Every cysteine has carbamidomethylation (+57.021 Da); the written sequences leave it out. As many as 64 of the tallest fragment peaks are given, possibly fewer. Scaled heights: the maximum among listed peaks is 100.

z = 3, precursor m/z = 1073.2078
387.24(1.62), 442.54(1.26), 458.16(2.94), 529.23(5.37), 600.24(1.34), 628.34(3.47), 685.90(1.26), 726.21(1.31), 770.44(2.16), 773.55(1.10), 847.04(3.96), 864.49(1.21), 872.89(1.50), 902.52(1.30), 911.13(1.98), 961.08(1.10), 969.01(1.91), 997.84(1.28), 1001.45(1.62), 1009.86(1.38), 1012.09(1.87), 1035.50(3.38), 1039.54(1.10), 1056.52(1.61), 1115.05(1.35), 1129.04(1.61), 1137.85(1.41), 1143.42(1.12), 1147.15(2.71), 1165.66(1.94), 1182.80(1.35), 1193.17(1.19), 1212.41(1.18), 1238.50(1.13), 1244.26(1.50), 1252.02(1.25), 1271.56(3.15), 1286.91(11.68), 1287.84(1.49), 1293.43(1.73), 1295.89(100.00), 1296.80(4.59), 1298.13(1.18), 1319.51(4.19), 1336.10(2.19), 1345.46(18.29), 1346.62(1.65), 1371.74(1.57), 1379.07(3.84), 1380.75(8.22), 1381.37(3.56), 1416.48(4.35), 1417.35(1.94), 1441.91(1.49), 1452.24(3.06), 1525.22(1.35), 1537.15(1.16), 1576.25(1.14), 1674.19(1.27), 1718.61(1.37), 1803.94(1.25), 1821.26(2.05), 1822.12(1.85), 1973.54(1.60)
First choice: (+27.99)-GTEAAAVPEVELSDQPENTFLHPIIQIDR
Match confidence: long shot
Observed mass: 3216.602 Da
Peaks accounted for:
387.24(1.62) unassigned, 442.54(1.26) unassigned, 458.16(2.94) b5, 529.23(5.37) b6, 600.24(1.34) unassigned, 628.34(3.47) b7, 685.90(1.26) unassigned, 726.21(1.31) unassigned, 770.44(2.16) unassigned, 773.55(1.10) unassigned, 847.04(3.96) y14++, 864.49(1.21) unassigned, 872.89(1.50) unassigned, 902.52(1.30) unassigned, 911.13(1.98) unassigned, 961.08(1.10) unassigned, 969.01(1.91) unassigned, 997.84(1.28) unassigned, 1001.45(1.62) unassigned, 1009.86(1.38) unassigned, 1012.09(1.87) unassigned, 1035.50(3.38) unassigned, 1039.54(1.10) unassigned, 1056.52(1.61) unassigned, 1115.05(1.35) unassigned, 1129.04(1.61) unassigned, 1137.85(1.41) unassigned, 1143.42(1.12) unassigned, 1147.15(2.71) unassigned, 1165.66(1.94) unassigned, 1182.80(1.35) unassigned, 1193.17(1.19) unassigned, 1212.41(1.18) unassigned, 1238.50(1.13) unassigned, 1244.26(1.50) unassigned, 1252.02(1.25) unassigned, 1271.56(3.15) unassigned, 1286.91(11.68) y22-H2O++, 1287.84(1.49) unassigned, 1293.43(1.73) unassigned, 1295.89(100.00) y22++, 1296.80(4.59) unassigned, 1298.13(1.18) unassigned, 1319.51(4.19) unassigned, 1336.10(2.19) unassigned, 1345.46(18.29) y23++, 1346.62(1.65) unassigned, 1371.74(1.57) unassigned, 1379.07(3.84) unassigned, 1380.75(8.22) y24++, 1381.37(3.56) unassigned, 1416.48(4.35) y25++, 1417.35(1.94) unassigned, 1441.91(1.49) unassigned, 1452.24(3.06) y26++, 1525.22(1.35) unassigned, 1537.15(1.16) unassigned, 1576.25(1.14) unassigned, 1674.19(1.27) unassigned, 1718.61(1.37) unassigned, 1803.94(1.25) unassigned, 1821.26(2.05) unassigned, 1822.12(1.85) unassigned, 1973.54(1.60) unassigned

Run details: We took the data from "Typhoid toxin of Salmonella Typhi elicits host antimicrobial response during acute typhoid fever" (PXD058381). The sample was taken from Homo sapiens. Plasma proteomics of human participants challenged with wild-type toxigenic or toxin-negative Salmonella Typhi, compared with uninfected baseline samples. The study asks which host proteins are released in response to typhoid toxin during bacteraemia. The proteins had been digested by trypsin. Setup: LTQ Orbitrap Elite, CID. Expect fragment mass errors of up to 0.5 m/z.